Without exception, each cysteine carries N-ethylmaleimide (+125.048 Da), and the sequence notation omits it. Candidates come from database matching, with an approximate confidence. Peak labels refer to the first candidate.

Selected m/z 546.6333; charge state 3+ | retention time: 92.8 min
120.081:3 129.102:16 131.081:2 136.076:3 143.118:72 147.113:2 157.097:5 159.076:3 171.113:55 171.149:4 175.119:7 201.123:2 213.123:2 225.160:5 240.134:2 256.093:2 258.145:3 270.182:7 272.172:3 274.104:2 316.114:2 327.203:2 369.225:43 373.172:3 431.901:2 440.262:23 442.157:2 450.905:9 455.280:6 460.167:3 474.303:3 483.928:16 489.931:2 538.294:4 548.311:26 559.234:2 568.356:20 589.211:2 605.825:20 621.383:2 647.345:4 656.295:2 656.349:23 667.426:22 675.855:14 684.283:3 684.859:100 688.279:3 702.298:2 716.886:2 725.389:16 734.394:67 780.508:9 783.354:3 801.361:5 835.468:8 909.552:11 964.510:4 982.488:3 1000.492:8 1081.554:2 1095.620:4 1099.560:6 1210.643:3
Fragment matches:
y1: 175.119
y2: 272.172
y3: 369.225
y4: 440.262
y5: 568.356
y6: 667.426
y7: 780.508
y8: 909.552
y8²⁺: 455.280
y10: 1095.620
y10²⁺: 548.311
y11: 1210.643
y11²⁺: 605.825
y12²⁺: 656.349
y13²⁺: 684.859
y14²⁺: 734.394
y14³⁺: 489.931
b2: 171.113
b3: 270.182
b4: 327.203
y12-H2O²⁺: 647.345
y13-H2O²⁺: 675.855
y14-H2O²⁺: 725.389
a2: 143.118
VG-CO internal: 129.102
GT-CO internal: 131.081
VG internal: 157.097
GT internal: 159.076
VGT-H2O internal: 240.134
GTD-H2O internal: 256.093
VGT internal: 258.145
GTD internal: 274.104
GEE internal: 316.114
VGTD internal: 373.172
Hits: {"AVVGTDGEEIVKAPPR": 0.99}
Mods: none; Elemental formula: C71H120N20O24; Theoretical neutral mass: 1636.8784 Da; Mass error: -0.2 ppm; Share of listed intensity explained: 84%; Backbone bonds with an ion: 13 of 15; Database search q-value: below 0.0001; Stretches of unproven order: A1-V2, G7-E8

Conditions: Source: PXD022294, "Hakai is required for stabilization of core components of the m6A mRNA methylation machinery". Species of origin: Drosophila melanogaster. Protein digestion was performed with trypsin. Instrument used: Q Exactive Plus. Fragmentation used: HCD.